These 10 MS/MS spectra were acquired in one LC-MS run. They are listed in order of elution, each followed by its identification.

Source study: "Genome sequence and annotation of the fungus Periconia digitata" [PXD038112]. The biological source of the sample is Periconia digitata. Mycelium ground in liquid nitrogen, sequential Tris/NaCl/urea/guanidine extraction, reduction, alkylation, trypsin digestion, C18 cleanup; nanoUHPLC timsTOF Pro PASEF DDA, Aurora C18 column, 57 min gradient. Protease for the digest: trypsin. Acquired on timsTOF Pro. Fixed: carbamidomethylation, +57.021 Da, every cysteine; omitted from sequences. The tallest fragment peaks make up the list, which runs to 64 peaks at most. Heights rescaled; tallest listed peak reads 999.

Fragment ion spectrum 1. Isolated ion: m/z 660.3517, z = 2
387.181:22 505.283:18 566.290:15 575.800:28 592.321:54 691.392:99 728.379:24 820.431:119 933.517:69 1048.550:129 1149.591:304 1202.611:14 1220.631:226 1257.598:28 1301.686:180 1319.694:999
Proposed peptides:
1. VATDLEVSETKK: high
Observed mass: 1318.689 Da
Fragment matches:
- b4, 387.181
- y10-H2O++, 566.290
- y5, 592.321
- y6, 691.392
- b7, 728.379
- y7, 820.431
- y8, 933.517
- y9, 1048.550
- y10, 1149.591
- y11-H2O, 1202.611
- y11, 1220.631
- prec, 1319.694

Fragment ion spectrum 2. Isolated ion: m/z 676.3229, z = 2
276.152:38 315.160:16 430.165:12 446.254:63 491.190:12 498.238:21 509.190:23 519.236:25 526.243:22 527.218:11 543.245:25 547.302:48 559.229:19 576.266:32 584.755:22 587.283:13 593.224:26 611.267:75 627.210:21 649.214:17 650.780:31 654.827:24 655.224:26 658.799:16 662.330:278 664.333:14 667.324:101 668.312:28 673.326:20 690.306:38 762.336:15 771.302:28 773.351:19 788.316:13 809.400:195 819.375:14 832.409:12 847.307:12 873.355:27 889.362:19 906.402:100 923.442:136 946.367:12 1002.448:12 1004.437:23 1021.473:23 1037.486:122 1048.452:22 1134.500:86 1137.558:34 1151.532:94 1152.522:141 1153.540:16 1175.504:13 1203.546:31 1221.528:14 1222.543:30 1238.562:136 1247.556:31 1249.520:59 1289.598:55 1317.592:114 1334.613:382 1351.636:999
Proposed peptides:
1. LSNNNFDTAVEK: high
Observed mass: 1350.631 Da
Fragment matches:
- y2, 276.152
- b3, 315.160
- internal-SNNN, 430.165
- y4, 446.254
- y9++, 519.236
- b5, 543.245
- y5, 547.302
- y10++, 576.266
- y11-NH3++, 611.267
- y6, 662.330
- prec-H2O++, 667.324
- b6, 690.306
- b7-NH3, 788.316
- y7, 809.400
- b8-NH3, 889.362
- b8, 906.402
- y8, 923.442
- y9, 1037.486
- y10-NH3, 1134.500
- y10, 1151.532
- y11-NH3, 1221.528
- y11, 1238.562
- prec, 1351.636

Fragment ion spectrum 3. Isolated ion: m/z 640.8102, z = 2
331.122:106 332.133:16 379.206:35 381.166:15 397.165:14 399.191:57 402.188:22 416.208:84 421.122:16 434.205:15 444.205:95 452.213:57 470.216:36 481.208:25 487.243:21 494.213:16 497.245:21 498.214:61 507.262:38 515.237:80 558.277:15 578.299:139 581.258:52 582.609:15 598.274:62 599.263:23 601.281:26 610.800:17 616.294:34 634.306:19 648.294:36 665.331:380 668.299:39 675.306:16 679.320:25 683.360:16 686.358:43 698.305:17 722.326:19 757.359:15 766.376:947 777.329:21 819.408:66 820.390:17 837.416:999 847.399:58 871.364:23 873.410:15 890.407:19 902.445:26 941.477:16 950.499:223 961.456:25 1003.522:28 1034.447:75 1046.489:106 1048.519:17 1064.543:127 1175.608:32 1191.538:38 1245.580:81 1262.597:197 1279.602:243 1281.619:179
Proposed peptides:
1. TDNLATSAQGFR: high
Observed mass: 1279.606 Da
Fragment matches:
- b3, 331.122
- y3, 379.206
- a4, 416.208
- b4, 444.205
- b5-NH3, 498.214
- y4, 507.262
- b5, 515.237
- y5, 578.299
- b6-H2O, 598.274
- b6-NH3, 599.263
- b6, 616.294
- y6, 665.331
- y7, 766.376
- y8-H2O, 819.408
- y8-NH3, 820.390
- y8, 837.416
- y9, 950.499
- y10, 1064.543

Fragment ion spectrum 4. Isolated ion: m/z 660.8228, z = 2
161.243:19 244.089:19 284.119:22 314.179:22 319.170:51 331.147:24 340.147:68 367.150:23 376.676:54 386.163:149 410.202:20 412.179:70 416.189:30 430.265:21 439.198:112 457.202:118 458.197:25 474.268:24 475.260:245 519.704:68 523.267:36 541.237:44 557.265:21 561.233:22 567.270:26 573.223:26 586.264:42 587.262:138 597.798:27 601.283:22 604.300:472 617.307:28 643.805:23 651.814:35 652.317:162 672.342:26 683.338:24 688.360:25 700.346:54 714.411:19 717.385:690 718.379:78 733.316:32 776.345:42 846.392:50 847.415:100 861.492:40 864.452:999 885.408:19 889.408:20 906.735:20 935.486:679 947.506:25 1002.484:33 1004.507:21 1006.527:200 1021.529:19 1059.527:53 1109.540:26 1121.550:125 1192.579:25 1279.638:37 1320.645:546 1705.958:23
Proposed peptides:
1. AGADAAFLEGVGSR: high
Observed mass: 1319.631 Da
Fragment matches:
- internal-GAD, 244.089
- y3, 319.170
- b5, 386.163
- b6, 457.202
- y5, 475.260
- b7-H2O, 586.264
- y6, 604.300
- prec-H2O++, 651.814
- prec-NH3++, 652.317
- y7, 717.385
- b9, 846.392
- y8-NH3, 847.415
- y8, 864.452
- b10-H2O, 885.408
- y9, 935.486
- b11, 1002.484
- y10, 1006.527
- y11, 1121.550
- y12, 1192.579
- prec, 1320.645

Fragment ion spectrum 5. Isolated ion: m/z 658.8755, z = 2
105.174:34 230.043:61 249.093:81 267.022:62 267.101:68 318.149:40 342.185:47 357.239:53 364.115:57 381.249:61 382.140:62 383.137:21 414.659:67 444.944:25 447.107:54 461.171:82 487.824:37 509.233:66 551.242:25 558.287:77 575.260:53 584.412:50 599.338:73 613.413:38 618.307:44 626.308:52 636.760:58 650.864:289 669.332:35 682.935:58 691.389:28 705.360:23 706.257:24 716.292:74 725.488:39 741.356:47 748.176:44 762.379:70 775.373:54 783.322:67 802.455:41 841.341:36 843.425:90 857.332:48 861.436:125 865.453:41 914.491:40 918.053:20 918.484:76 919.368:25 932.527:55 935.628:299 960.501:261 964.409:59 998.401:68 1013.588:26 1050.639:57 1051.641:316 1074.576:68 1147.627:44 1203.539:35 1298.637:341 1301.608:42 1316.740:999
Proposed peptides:
1. EHDPILGVVPLK: high
Observed mass: 1315.736 Da
Fragment matches:
- internal-PILG, 381.249
- b3, 382.140
- b4-H2O, 461.171
- b6, 705.360
- y7, 725.488
- b7, 762.379
- b8-H2O, 843.425
- b8, 861.436
- y9, 935.628
- b9, 960.501
- y10, 1050.639

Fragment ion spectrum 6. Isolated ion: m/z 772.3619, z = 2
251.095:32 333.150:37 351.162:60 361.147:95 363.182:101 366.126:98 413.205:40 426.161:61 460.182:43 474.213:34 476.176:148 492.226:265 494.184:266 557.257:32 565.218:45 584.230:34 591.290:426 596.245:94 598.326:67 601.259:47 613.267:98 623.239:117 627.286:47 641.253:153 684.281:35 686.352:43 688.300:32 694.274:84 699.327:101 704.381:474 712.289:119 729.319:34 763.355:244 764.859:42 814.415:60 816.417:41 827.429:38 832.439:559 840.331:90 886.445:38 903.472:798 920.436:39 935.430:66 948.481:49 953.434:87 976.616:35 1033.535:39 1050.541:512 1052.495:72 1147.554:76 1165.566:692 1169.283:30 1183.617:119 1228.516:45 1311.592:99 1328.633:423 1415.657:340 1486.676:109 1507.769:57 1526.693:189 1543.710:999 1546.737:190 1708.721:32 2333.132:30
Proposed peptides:
1. GASYDFAQIVESEK: high
Observed mass: 1542.709 Da
Fragment matches:
- b4-H2O, 361.147
- y3, 363.182
- internal-SYD, 366.126
- internal-YDF, 426.161
- y4-H2O, 474.213
- b5-H2O, 476.176
- y4, 492.226
- b5, 494.184
- y5, 591.290
- b6-H2O, 623.239
- b6, 641.253
- b7-H2O, 694.274
- y12-H2O++, 699.327
- y6, 704.381
- b7, 712.289
- prec-H2O++, 763.355
- y7-H2O, 814.415
- y7, 832.439
- y8-NH3, 886.445
- y8, 903.472
- b9-H2O, 935.430
- b9, 953.434
- y9, 1050.541
- b10, 1052.495
- y10-H2O, 1147.554
- y10, 1165.566
- y11-NH3, 1311.592
- y11, 1328.633
- y12, 1415.657
- prec, 1543.710

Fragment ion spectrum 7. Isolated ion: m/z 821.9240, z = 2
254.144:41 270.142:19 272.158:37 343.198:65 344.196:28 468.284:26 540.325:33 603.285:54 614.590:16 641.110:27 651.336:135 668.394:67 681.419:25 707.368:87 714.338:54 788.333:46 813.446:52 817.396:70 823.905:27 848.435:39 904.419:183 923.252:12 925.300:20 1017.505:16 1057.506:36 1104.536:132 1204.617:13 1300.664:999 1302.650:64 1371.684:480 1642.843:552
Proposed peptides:
1. ASIAPVSLSLTDDEPK: fairly high
Observed mass: 1641.833 Da
Fragment matches:
- b3-H2O, 254.144
- b3, 272.158
- b4, 343.198
- y7, 817.396
- y8, 904.419
- y9, 1017.505
- y10, 1104.536
- y12, 1300.664
- y13, 1371.684
- prec, 1642.843

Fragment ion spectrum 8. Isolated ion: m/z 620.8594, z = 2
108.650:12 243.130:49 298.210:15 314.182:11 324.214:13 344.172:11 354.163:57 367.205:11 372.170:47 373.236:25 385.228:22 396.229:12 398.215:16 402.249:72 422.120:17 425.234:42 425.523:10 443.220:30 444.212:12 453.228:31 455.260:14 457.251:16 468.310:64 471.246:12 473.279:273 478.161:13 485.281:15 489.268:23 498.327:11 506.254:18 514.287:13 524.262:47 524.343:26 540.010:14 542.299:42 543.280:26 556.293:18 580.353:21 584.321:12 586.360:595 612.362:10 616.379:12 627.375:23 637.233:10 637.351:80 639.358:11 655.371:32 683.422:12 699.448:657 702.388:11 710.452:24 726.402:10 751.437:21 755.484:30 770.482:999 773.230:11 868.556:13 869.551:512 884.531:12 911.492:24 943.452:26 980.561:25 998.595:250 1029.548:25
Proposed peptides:
1. ELEVALLAVQR: high
Observed mass: 1239.704 Da
Fragment matches:
- b2, 243.130
- internal-ALL, 298.210
- b3-H2O, 354.163
- b3, 372.170
- y3, 402.249
- b4-H2O, 453.228
- b4, 471.246
- y4, 473.279
- b5-H2O, 524.262
- y5, 586.360
- prec-NH3++, 612.362
- b6-H2O, 637.351
- b6, 655.371
- y6, 699.448
- y7, 770.482
- y8, 869.551
- y9, 998.595

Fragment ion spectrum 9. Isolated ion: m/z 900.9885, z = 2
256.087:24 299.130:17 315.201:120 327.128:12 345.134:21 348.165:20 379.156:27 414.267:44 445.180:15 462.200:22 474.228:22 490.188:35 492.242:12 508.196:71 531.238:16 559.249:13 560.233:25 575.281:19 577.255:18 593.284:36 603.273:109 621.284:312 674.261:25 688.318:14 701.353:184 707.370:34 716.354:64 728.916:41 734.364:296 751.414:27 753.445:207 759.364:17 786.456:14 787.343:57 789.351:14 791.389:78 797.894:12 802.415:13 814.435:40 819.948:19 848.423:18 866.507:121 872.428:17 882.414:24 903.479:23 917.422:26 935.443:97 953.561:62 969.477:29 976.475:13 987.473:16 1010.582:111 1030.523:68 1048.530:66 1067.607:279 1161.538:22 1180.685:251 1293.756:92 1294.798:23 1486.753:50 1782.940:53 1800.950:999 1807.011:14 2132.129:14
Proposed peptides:
1. ESGAYIIGGSIPELVPAK: high
Observed mass: 1799.962 Da
Fragment matches:
- b3-H2O, 256.087
- y3, 315.201
- b4-H2O, 327.128
- b4, 345.134
- internal-SGAY, 379.156
- y4, 414.267
- b5-H2O, 490.188
- b5, 508.196
- b6-H2O, 603.273
- b6, 621.284
- b7-H2O, 716.354
- y14++, 728.916
- b7, 734.364
- y7, 753.445
- b8, 791.389
- b9, 848.423
- b10-H2O, 917.422
- b10, 935.443
- y9, 953.561
- y10, 1010.582
- b11-H2O, 1030.523
- b11, 1048.530
- y11, 1067.607
- y12, 1180.685
- y13, 1293.756
- b15, 1486.753

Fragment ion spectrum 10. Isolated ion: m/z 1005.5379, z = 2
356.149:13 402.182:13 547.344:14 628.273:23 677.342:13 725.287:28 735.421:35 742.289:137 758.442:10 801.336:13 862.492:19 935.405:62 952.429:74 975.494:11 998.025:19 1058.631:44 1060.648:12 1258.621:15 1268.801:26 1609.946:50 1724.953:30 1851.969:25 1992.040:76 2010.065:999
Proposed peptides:
1. ASQNPEDPIPLLTSSLLSK: fairly high
Observed mass: 2009.061 Da
Fragment matches:
- y5, 547.344
- b7-NH3, 725.287
- y7, 735.421
- b7, 742.289
- y16++, 862.492
- b9-NH3, 935.405
- b9, 952.429
- y10, 1058.631
- b12-NH3, 1258.621
- y12, 1268.801
- prec, 2010.065